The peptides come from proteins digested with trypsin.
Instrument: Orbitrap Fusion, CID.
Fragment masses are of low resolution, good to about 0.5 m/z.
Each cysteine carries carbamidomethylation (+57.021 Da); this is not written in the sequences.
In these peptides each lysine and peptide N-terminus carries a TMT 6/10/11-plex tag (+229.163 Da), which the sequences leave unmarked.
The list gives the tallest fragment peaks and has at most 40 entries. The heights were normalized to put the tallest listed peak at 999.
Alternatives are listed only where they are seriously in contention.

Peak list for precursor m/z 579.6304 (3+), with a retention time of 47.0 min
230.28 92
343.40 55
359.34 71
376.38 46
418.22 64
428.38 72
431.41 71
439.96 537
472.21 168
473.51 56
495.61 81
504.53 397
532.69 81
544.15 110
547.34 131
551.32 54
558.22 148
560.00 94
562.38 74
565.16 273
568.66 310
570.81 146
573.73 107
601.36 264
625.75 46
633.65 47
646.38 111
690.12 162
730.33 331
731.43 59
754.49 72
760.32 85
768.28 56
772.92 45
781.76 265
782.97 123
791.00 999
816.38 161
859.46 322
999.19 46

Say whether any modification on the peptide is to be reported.
No.

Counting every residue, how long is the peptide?
Its length is 12 residues.

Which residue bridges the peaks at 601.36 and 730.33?
The interval measures 128.97 and matches glutamate (E), residue mass 129.04.

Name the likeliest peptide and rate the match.
ELEEETNAFNRR (confident, 99%)

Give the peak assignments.
359.34 b1, 439.96 y7++, 472.21 b2, 504.53 y8++, 560.00 y9-H2O++, 568.66 y9++, 601.36 b3, 633.65 y10++, 646.38 y5-NH3, 690.12 y11++, 730.33 b4, 731.43 b4 13C, 760.32 y6-NH3, 772.92 b11-H2O++, 781.76 b11++, 859.46 b5

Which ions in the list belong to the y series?
y7, y8, y9, y10 and y11.

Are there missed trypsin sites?
The peptide has 1, after R11.

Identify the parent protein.
Septin-8 (SEPTIN8, Q92599), residues 390 to 401.

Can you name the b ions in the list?
b1, b2, b3, b4, b5 and b11.